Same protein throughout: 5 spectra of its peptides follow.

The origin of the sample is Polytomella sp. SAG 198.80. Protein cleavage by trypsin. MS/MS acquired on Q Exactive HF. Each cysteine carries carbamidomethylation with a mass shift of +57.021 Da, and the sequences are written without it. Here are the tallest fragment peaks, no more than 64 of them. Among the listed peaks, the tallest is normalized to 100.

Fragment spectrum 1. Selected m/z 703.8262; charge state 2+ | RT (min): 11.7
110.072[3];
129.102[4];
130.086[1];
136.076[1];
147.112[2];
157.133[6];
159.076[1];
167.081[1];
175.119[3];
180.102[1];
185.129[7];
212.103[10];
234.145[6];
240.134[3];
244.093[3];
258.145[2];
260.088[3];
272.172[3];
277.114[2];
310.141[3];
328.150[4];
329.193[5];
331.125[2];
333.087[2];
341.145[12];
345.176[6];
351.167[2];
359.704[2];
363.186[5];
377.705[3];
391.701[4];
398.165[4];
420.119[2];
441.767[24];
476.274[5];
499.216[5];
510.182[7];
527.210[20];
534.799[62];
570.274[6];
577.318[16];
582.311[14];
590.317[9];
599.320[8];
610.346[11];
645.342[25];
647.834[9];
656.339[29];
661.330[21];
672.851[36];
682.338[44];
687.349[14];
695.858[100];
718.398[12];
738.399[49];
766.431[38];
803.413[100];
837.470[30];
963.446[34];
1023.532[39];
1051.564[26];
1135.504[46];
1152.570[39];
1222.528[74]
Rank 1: IASGDCPETIESK
Est. probability: 99%
Lower-ranked matches: none
Matched peaks:
110.072[3] ?;
129.102[4] y1-H2O;
130.086[1] y1-NH3;
136.076[1] ?;
147.112[2] y1;
157.133[6] a2;
159.076[1] ?;
167.081[1] ?;
175.119[3] ?;
180.102[1] ?;
185.129[7] b2;
212.103[10] ?;
234.145[6] y2;
240.134[3] ?;
244.093[3] ?;
258.145[2] ?;
260.088[3] internal-SGD;
272.172[3] ?;
277.114[2] ?;
310.141[3] internal-PET-H2O;
328.150[4] internal-PET;
329.193[5] ?;
331.125[2] internal-ASGD;
333.087[2] internal-GDC;
341.145[12] ?;
345.176[6] y3-H2O;
351.167[2] ?;
359.704[2] ?;
363.186[5] y3;
377.705[3] ?;
391.701[4] ?;
398.165[4] ?;
420.119[2] internal-SGDC;
441.767[24] ?;
476.274[5] y4;
499.216[5] ?;
510.182[7] ?;
527.210[20] ?;
534.799[62] ?;
570.274[6] internal-PETIE;
577.318[16] y5;
582.311[14] ?;
590.317[9] ?;
599.320[8] ?;
610.346[11] ?;
645.342[25] ?;
647.834[9] ?;
656.339[29] ?;
661.330[21] ?;
672.851[36] ?;
682.338[44] ?;
687.349[14] ?;
695.858[100] ?;
718.398[12] ?;
738.399[49] ?;
766.431[38] ?;
803.413[100] y7;
837.470[30] ?;
963.446[34] y8;
1023.532[39] ?;
1051.564[26] ?;
1135.504[46] y10;
1152.570[39] ?;
1222.528[74] y11

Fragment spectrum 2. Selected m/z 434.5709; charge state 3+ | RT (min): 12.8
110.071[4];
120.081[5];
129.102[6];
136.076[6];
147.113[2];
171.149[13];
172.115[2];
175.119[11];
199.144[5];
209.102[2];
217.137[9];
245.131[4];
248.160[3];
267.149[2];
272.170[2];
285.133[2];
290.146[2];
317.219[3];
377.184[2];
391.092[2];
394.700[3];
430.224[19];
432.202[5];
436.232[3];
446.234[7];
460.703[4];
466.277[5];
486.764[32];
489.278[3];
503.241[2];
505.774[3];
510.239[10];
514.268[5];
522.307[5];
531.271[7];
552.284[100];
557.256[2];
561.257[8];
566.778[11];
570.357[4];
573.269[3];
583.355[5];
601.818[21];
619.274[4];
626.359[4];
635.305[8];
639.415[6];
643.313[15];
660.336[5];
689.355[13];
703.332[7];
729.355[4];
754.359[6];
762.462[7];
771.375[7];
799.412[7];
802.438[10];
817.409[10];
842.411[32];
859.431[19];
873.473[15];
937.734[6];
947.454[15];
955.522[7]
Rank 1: VVMLAQEEARR
Est. probability: 99%
Lower-ranked matches: none
Matched peaks:
110.071[4] ?;
120.081[5] ?;
129.102[6] ?;
136.076[6] ?;
147.113[2] ?;
171.149[13] a2;
172.115[2] ?;
175.119[11] y1;
199.144[5] b2;
209.102[2] ?;
217.137[9] internal-ML-CO;
245.131[4] internal-ML;
248.160[3] ?;
267.149[2] ?;
272.170[2] ?;
285.133[2] ?;
290.146[2] ?;
317.219[3] ?;
377.184[2] ?;
391.092[2] ?;
394.700[3] y6^2;
430.224[19] y7^2;
432.202[5] ?;
436.232[3] ?;
446.234[7] ?;
460.703[4] ?;
466.277[5] ?;
486.764[32] y8^2;
489.278[3] ?;
503.241[2] ?;
505.774[3] ?;
510.239[10] ?;
514.268[5] y4-NH3;
522.307[5] ?;
531.271[7] ?;
552.284[100] y9^2;
557.256[2] ?;
561.257[8] ?;
566.778[11] ?;
570.357[4] ?;
573.269[3] ?;
583.355[5] ?;
601.818[21] y10^2;
619.274[4] ?;
626.359[4] ?;
635.305[8] ?;
639.415[6] ?;
643.313[15] y5-NH3;
660.336[5] y5;
689.355[13] ?;
703.332[7] ?;
729.355[4] ?;
754.359[6] ?;
762.462[7] ?;
771.375[7] y6-NH3;
799.412[7] ?;
802.438[10] ?;
817.409[10] ?;
842.411[32] y7-NH3;
859.431[19] y7;
873.473[15] ?;
937.734[6] ?;
947.454[15] ?;
955.522[7] ?
Further peaks fit a co-eluting peptide: FFHAIKDGVDR, charge 3, m/z 435.56; its peaks: y2 290.146, b3 432.202, y4 446.234, b4 503.241, y5 561.257, y6 689.355, y7 802.438, y8 873.473

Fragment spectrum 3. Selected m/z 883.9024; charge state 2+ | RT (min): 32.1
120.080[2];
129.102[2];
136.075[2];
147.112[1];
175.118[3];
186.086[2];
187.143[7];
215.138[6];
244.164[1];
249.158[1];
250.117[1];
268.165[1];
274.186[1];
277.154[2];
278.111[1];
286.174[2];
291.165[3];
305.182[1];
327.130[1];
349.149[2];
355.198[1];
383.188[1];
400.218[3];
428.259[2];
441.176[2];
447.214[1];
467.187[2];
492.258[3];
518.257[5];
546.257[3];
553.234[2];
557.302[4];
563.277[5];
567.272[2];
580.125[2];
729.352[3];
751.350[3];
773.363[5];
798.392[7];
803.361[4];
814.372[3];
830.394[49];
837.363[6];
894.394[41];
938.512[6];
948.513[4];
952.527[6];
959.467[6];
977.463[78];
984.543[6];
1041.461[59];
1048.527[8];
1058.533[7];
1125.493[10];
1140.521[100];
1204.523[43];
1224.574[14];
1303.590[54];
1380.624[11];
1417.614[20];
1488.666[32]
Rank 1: TLANYYFGSEEAM(+15.99)VR
Est. probability: 99%
Lower-ranked matches: none
Matched peaks:
120.080[2] imm(F);
129.102[2] ?;
136.075[2] imm(Y);
147.112[1] ?;
175.118[3] y1;
186.086[2] ?;
187.143[7] a2;
215.138[6] b2;
244.164[1] ?;
249.158[1] ?;
250.117[1] ?;
268.165[1] b3-H2O;
274.186[1] y2;
277.154[2] ?;
278.111[1] ?;
286.174[2] b3;
291.165[3] ?;
305.182[1] ?;
327.130[1] ?;
349.149[2] internal-ANY;
355.198[1] ?;
383.188[1] b4-NH3;
400.218[3] b4;
428.259[2] y4-CH4SO;
441.176[2] internal-NYY;
447.214[1] ?;
467.187[2] ?;
492.258[3] y4;
518.257[5] ?;
546.257[3] b5-NH3;
553.234[2] ?;
557.302[4] y5-CH4SO;
563.277[5] b5;
567.272[2] ?;
580.125[2] ?;
729.352[3] ?;
751.350[3] ?;
773.363[5] ?;
798.392[7] ?;
803.361[4] ?;
814.372[3] ?;
830.394[49] y8-CH4SO;
837.363[6] ?;
894.394[41] y8;
938.512[6] ?;
948.513[4] ?;
952.527[6] ?;
959.467[6] ?;
977.463[78] y9-CH4SO;
984.543[6] ?;
1041.461[59] y9;
1048.527[8] ?;
1058.533[7] ?;
1125.493[10] ?;
1140.521[100] y10-CH4SO;
1204.523[43] y10;
1224.574[14] ?;
1303.590[54] y11-CH4SO;
1380.624[11] ?;
1417.614[20] ?;
1488.666[32] y13-CH4SO

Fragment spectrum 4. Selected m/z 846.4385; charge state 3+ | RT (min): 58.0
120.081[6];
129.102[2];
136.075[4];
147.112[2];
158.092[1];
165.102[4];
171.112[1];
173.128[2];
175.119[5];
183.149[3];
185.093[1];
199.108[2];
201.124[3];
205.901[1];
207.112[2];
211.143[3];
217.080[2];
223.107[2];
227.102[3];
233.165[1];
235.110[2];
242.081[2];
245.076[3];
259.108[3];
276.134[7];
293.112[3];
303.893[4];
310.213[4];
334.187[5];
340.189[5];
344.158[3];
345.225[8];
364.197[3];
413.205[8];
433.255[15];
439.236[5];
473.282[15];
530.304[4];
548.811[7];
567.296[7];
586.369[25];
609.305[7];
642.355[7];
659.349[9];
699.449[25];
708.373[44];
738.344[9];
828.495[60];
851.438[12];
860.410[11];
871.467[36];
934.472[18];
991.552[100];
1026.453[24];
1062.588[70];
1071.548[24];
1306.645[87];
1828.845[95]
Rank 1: FQPVHVPEPTVDEAYEILQGLR
Est. probability: 99%
Lower-ranked matches: none
Matched peaks:
120.081[6] imm(F);
129.102[2] ?;
136.075[4] imm(Y);
147.112[2] ?;
158.092[1] y1-NH3;
165.102[4] ?;
171.112[1] internal-GL;
173.128[2] internal-TV-CO;
175.119[5] y1;
183.149[3] ?;
185.093[1] ?;
199.108[2] internal-PT;
201.124[3] internal-TV;
205.901[1] ?;
207.112[2] ?;
211.143[3] ?;
217.080[2] internal-DE-CO;
223.107[2] ?;
227.102[3] internal-PE;
233.165[1] ?;
235.110[2] ?;
242.081[2] ?;
245.076[3] internal-DE;
259.108[3] b2-NH3;
276.134[7] b2;
293.112[3] internal-YE;
303.893[4] ?;
310.213[4] ?;
334.187[5] internal-PVH;
340.189[5] ?;
344.158[3] ?;
345.225[8] y3;
364.197[3] ?;
413.205[8] internal-PTVD;
433.255[15] internal-PVHV;
439.236[5] ?;
473.282[15] y4;
530.304[4] internal-PVHVP;
548.811[7] ?;
567.296[7] ?;
586.369[25] y5;
609.305[7] b5;
642.355[7] ?;
659.349[9] internal-PVHVPE;
699.449[25] y6;
708.373[44] b6;
738.344[9] ?;
828.495[60] y7;
851.438[12] ?;
860.410[11] ?;
871.467[36] ?;
934.472[18] b8;
991.552[100] y8;
1026.453[24] ?;
1062.588[70] y9;
1071.548[24] ?;
1306.645[87] y11;
1828.845[95] ?

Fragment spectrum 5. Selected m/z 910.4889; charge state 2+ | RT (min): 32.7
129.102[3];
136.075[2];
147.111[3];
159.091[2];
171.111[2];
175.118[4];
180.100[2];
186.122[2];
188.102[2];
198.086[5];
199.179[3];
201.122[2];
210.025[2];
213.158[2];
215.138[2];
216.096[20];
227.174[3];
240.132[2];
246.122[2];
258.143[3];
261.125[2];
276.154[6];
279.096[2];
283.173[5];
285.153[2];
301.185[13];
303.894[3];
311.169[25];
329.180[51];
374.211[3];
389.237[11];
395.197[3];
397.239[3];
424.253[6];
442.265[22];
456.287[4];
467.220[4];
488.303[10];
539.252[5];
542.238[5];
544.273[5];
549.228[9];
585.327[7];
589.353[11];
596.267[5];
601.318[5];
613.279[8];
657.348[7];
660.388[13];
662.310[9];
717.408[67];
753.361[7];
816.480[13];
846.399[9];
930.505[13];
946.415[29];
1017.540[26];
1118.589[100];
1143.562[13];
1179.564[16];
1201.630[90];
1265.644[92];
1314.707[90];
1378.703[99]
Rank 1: NTLIIM(+15.99)TSNVGATVIEK
Est. probability: 99%
Lower-ranked matches: none
Matched peaks:
129.102[3] y1-H2O;
136.075[2] ?;
147.111[3] y1;
159.091[2] ?;
171.111[2] ?;
175.118[4] ?;
180.100[2] ?;
186.122[2] ?;
188.102[2] a2;
198.086[5] b2-H2O;
199.179[3] internal-LI-CO;
201.122[2] internal-TV;
210.025[2] ?;
213.158[2] internal-VI;
215.138[2] internal-TL;
216.096[20] b2;
227.174[3] internal-LI;
240.132[2] ?;
246.122[2] ?;
258.143[3] y2-H2O;
261.125[2] internal-IM(+15.99);
276.154[6] y2;
279.096[2] ?;
283.173[5] ?;
285.153[2] ?;
301.185[13] a3;
303.894[3] ?;
311.169[25] b3-H2O;
329.180[51] b3;
374.211[3] internal-IIM(+15.99);
389.237[11] y3;
395.197[3] ?;
397.239[3] ?;
424.253[6] b4-H2O;
442.265[22] b4;
456.287[4] ?;
467.220[4] ?;
488.303[10] y4;
539.252[5] ?;
542.238[5] ?;
544.273[5] ?;
549.228[9] ?;
585.327[7] ?;
589.353[11] y5;
596.267[5] ?;
601.318[5] ?;
613.279[8] ?;
657.348[7] ?;
660.388[13] y6;
662.310[9] ?;
717.408[67] y7;
753.361[7] ?;
816.480[13] y8;
846.399[9] ?;
930.505[13] ?;
946.415[29] ?;
1017.540[26] y10;
1118.589[100] y11;
1143.562[13] b11-NH3;
1179.564[16] ?;
1201.630[90] y12-CH4SO;
1265.644[92] y12;
1314.707[90] ?;
1378.703[99] y13

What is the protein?
Clp R domain-containing protein (PPAR00522_LOCUS14104, A0A7S0V3A7, Polytomella parva).

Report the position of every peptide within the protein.
VVMLAQEEARR (39-49), IASGDCPETIESK (261-273), FQPVHVPEPTVDEAYEILQGLR (370-391), TLANYYFGSEEAMVR (600-614), NTLIIMTSNVGATVIEK (694-710).

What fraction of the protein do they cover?
Of the 872 residues in the protein, the peptides cover 78, or 9%.